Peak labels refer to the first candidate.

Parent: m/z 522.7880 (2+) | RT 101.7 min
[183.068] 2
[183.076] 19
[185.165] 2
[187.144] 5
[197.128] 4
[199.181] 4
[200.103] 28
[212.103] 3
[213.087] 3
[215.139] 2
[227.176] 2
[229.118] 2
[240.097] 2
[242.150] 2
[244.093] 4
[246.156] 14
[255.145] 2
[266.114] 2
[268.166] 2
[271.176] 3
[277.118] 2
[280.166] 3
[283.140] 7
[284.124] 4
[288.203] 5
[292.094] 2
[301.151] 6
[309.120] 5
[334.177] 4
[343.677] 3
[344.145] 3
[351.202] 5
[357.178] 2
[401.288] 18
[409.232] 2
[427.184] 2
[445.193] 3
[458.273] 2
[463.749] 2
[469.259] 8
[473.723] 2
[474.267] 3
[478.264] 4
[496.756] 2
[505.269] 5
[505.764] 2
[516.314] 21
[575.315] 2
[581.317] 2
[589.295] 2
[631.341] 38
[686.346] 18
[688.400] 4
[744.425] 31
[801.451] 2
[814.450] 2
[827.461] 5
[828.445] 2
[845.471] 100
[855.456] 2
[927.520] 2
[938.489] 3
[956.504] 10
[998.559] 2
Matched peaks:
y2 +IR: 288.203
y3 +L: 401.288
y4 +D: 516.314
y5 +D: 631.341
y6 +L: 744.425
y7 +T: 845.471
b2 +AQ: 200.103
b3 +T: 301.151
y2-NH3: 271.176
y7-H2O: 827.461
y7-NH3: 828.445
y8-NH3: 956.504
y8-H2O^2: 478.264
b2-NH3: 183.076
b3-H2O: 283.140
b3-NH3: 284.124
TL-CO internal: 187.144
TL-H2O internal: 197.128
LI-CO internal: 199.181
TL internal: 215.139
LI internal: 227.176
LD internal: 229.118
LDD internal: 344.145
TLDD internal: 445.193
Proposed sequence: AQTLDDLIR - 99%
Modified residues: none
Chemical formula: C44H77N13O16
Share of listed intensity explained: 71%
Protein: Thioredoxin 1 (trx1, Q8KEA4)
Species: Chlorobaculum tepidum
Observed mass: 1043.561 Da
Order not fixed by the main ion series: A1-Q2, I8-R9

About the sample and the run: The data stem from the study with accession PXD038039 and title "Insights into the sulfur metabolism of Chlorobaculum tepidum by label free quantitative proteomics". The sample material stems from Chlorobaculum tepidum TLS. Cleavage enzyme: trypsin. Spectra were acquired by HCD fragmentation.